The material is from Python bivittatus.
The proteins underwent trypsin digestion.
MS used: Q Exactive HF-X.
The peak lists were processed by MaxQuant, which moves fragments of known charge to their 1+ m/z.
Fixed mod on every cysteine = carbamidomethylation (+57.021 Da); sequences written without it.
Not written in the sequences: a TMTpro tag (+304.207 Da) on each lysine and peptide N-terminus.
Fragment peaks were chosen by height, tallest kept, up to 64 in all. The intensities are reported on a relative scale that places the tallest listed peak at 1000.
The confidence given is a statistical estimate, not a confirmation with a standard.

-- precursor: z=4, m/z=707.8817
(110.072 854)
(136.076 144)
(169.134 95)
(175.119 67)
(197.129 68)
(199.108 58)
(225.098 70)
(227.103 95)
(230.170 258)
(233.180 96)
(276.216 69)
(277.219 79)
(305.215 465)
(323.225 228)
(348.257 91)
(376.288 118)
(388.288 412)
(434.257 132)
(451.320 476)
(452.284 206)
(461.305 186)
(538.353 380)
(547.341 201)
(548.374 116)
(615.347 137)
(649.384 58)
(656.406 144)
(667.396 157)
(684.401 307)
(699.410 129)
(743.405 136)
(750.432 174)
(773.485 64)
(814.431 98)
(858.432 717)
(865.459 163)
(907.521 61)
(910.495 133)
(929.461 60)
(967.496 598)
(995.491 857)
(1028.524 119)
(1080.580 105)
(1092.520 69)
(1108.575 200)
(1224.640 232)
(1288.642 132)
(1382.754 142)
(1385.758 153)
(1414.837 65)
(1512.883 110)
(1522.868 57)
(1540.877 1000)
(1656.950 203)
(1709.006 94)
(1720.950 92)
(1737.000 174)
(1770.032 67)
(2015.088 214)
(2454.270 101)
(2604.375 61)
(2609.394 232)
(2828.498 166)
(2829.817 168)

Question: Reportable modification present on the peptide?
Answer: Yes, it bears oxidation on M12.

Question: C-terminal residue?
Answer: Lysine, K.

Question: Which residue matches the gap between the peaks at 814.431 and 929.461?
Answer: Delta = 115.030; match: aspartate (D) (residue mass 115.027).

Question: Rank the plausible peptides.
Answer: FYQDHIKPVYDM[Oxidation]ESK
Chance of being right: 99%

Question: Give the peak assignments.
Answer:
451.320	y1
538.353	y2
667.396	y3
814.431	y4
929.461	y5
1092.520	y6
1288.642	y8
1720.950	y9
452.284	b1
615.347	b2
743.405	b3
858.432	b4
995.491	b5
1108.575	b6
1540.877	b7
1737.000	b9
2015.088	b11
649.384	y3-H2O
750.432	y4-CH4SO
865.459	y5-CH4SO
1028.524	y6-CH4SO
1224.640	y8-CH4SO
1656.950	y9-CH4SO
1770.032	y10-CH4SO
1522.868	b7-H2O
967.496	a5
1080.580	a6
1512.883	a7
1709.006	a9
2828.498	precursor
169.134	internal PV-CO
197.129	internal PV
110.072	immonium H
136.076	immonium Y
305.215	intact tag

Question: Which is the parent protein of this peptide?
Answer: Bleomycin hydrolase (BLMH, A0A9F2RER4), residues 211 to 225.

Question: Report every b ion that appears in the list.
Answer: b1, b2, b3, b4, b5, b6, b7, b9 and b11.

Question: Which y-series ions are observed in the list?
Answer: y1, y2, y3, y4, y5, y6, y8 and y9.

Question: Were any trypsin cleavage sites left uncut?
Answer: No site was missed.